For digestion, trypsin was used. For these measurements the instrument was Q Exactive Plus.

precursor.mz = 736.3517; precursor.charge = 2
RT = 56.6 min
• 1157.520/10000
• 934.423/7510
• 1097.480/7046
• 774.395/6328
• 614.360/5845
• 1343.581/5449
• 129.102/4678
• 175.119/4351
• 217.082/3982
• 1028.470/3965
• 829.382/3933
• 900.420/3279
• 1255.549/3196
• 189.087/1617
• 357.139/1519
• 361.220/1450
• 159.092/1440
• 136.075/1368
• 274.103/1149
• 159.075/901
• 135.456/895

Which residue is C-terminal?
That is arginine (R).

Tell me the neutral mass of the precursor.
It comes to 1470.689 Da, via (m/z − 1.00728) × 2.

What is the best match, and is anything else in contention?
KWEQAGAAEYYR (confidence 99%)

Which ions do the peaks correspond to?
- 136.075: Y immonium
- 159.092: W immonium
- 175.119: y1
- 829.382: y7
- 900.420: y8
- 1028.470: y9
- 1157.520: y10

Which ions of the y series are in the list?
y1, y7, y8, y9 and y10.

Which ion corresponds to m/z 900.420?
For m/z 900.420, the assignment is y8: the last 8 residues (AGAAEYYR), charge 1+.

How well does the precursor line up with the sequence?
The calculated m/z comes out at 736.3519, for an error of -0.2 ppm.